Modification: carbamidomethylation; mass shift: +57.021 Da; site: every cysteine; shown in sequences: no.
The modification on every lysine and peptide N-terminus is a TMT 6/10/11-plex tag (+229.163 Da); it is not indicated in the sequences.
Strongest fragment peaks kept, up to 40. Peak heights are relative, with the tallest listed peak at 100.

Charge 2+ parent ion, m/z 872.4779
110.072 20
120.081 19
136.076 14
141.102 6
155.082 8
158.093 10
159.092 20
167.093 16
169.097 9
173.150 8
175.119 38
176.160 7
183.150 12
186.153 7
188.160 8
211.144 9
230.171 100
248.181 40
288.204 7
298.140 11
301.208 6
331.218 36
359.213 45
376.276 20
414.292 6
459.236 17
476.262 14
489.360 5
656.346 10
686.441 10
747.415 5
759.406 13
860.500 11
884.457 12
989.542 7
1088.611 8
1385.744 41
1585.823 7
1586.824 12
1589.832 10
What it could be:
1. EPAEVELASLPGFR	secure, 99%
Chemical formula: C76[13C]4H127N18[15N]O24 | Calculated mass: 1742.9406 Da | Source protein: Rhodanese-like (Synpcc7942_0615, Q31QM2) | Position in protein: 31-44 | Organism: Synechococcus elongatus | Observed mass: 1742.941 Da
Fragment ions: [(120.081, "imm(F)"), (141.102, "PA-CO internal"), (155.082, "PG internal"), (158.093, "y1-NH3"), (169.097, "PA internal"), (175.119, "y1"), (183.150, "LP-CO internal"), (211.144, "LP internal"), (230.171, "tag ion"), (298.140, "PAE internal"), (331.218, "a1"), (359.213, "b1"), (459.236, "y4-NH3"), (476.262, "y4"), (656.346, "b4"), (747.415, "y7"), (860.500, "y8"), (884.457, "b6"), (989.542, "y9"), (1088.611, "y10"), (1385.744, "y13")]

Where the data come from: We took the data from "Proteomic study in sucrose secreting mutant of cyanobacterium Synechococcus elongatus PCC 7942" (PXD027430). Source species: Synechococcus elongatus PCC 7942 = FACHB-805. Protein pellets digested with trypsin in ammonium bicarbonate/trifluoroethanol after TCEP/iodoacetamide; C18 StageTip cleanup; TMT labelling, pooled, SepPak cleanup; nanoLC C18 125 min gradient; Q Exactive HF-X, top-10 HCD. Sample details: strain: PCC 7942. Digest: trypsin.